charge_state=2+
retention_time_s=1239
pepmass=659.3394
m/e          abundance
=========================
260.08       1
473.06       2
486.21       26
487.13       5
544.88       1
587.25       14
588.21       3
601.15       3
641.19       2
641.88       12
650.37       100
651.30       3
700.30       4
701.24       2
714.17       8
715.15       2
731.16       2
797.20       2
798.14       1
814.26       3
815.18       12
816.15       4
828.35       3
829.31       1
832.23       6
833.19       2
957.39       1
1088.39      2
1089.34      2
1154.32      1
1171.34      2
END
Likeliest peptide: M[+15.9949]EGGGGIPLETLK (confidence 0.98)
Mass error: -0.3 ppm
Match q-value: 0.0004
Source protein: ATP synthase subunit C lysine N-methyltransferase (ATPSCKMT, Q6P4H8)
Protein's organism: Homo sapiens
Neutral mass: 1316.664 Da
Assigned peaks: 650.37 (prec-18^2) | 700.30 (y6) | 828.35 (b9) | 601.15 (b7-17) | 701.24 (y6+i) | 957.39 (b10) | 829.31 (b9+i) | 260.08 (y2)

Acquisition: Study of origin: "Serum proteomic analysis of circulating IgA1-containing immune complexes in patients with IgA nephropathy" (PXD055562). The biological source of the sample is Homo sapiens. enzyme=trypsin. Spectrometer: LTQ Orbitrap Velos. Fragments were measured at unit resolution, so match them within 0.5 m/z.